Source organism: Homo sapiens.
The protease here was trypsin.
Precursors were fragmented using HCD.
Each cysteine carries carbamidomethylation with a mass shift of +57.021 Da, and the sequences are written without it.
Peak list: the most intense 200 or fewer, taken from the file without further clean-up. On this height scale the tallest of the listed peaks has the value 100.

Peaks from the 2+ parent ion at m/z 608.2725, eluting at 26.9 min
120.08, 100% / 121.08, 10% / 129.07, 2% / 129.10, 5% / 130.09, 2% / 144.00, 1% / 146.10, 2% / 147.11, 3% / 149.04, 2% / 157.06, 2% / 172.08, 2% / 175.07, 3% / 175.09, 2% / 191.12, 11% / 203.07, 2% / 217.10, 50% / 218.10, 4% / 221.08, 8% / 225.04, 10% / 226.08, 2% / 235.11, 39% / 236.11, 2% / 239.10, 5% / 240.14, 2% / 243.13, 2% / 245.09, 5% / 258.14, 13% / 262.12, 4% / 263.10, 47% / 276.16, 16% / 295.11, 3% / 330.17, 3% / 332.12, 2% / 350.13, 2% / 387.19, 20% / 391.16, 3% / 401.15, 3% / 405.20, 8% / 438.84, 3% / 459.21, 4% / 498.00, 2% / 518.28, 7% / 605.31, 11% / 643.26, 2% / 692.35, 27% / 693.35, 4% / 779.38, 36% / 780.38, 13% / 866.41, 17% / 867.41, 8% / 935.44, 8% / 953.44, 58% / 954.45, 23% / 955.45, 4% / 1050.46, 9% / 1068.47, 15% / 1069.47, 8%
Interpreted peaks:
| m/z | ion |
|---|---|
| 147.11 | y1 +K |
| 276.16 | y2 +E |
| 405.20 | y3 +E |
| 518.28 | y4 +L |
| 605.31 | y5 +S |
| 692.35 | y6 +S |
| 779.38 | y7 +S |
| 866.41 | y8 +S |
| 953.44 | y9 +S |
| 1068.47 | y10 +N(+0.98) |
| 263.10 | b2 +FN(+0.98) |
| 350.13 | b3 +S |
| 129.10 | y1-H2O |
| 130.09 | y1-NH3 |
| 258.14 | y2-H2O |
| 387.19 | y3-H2O |
| 935.44 | y9-H2O |
| 1050.46 | y10-H2O |
| 245.09 | b2-H2O |
| 332.12 | b3-H2O |
| 235.11 | a2 |
| 157.06 | int. SS-H2O |
| 175.07 | int. SS |
| 203.07 | int. N(+0.98)S |
| 243.13 | int. LE |
| 330.17 | int. SLE |
| 459.21 | int. SLEE |
| 120.08 | imm F |
| 121.08 | imm F iso1 |
| 236.11 | a2 iso1 |
| 693.35 | y6 iso1 |
| 780.38 | y7 iso1 |
| 867.41 | y8 iso1 |
| 954.45 | y9 iso1 |
| 955.45 | y9 iso2 |
| 1069.47 | y10 iso1 |
First choice: FN(+0.98)SSSSSLEEK [confident, 99%]
PTMs: deamidation on N2 | Formula: C50H78N12O23 | Calculated mass: 1214.5303 Da | Intensity explained: 81% | Backbone bonds with an ion: 10 of 10 | Observed mass: 1214.530 Da | Residues the ladder does not order: none